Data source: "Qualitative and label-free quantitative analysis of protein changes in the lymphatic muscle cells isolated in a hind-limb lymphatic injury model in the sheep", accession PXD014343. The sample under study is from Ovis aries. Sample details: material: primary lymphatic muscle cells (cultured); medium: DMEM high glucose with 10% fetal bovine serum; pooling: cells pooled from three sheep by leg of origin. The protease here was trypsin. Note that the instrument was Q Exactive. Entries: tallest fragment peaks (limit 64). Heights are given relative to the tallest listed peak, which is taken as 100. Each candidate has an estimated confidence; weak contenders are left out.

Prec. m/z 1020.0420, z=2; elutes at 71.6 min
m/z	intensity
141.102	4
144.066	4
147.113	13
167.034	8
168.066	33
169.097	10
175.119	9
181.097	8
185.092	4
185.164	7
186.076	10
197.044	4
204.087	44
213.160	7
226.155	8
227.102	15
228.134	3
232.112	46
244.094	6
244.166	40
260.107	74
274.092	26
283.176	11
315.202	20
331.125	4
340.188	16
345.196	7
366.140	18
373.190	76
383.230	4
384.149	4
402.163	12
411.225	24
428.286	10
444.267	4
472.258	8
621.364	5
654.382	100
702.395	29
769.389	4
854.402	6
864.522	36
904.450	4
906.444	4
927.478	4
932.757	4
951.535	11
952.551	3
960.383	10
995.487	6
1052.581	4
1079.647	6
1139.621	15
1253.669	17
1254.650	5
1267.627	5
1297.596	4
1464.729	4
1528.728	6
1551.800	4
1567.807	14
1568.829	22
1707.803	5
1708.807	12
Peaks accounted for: 147.11 -> y1 +K | 244.17 -> y2 +P | 315.20 -> y3 +A | 428.29 -> y4 +I | 654.38 -> y6 +PE | 864.52 -> y8 +PI | 1139.62 -> y11 +STS | 1253.67 -> y12 +N | 260.11 -> b2 +C(cam)V | 373.19 -> b3 +L | 472.26 -> b4 +V | 226.16 -> y2-H2O | 769.39 -> b7-NH3 | 232.11 -> a2 | 345.20 -> a3 | 141.10 -> int(AP-CO) | 169.10 -> int(AP) | 185.09 -> int(SP) | 185.16 -> int(VL-CO) | 213.16 -> int(VL) | 227.10 -> int(PE) | 228.13 -> int(NL) | 340.19 -> int(IPE) | 411.23 -> int(PEIA) | 621.36 -> int(PIPEIA)
Leading candidate: C(cam)VLVSNLNSTSPIPEIAPK - 99%
Calculated mass: 2038.0769 Da
Error: -3.6 ppm
Backbone bonds with an ion: 11 of 18
Stretches of unproven order: C1-V2, S5-L7, S9-S11, P12-I13, P14-E15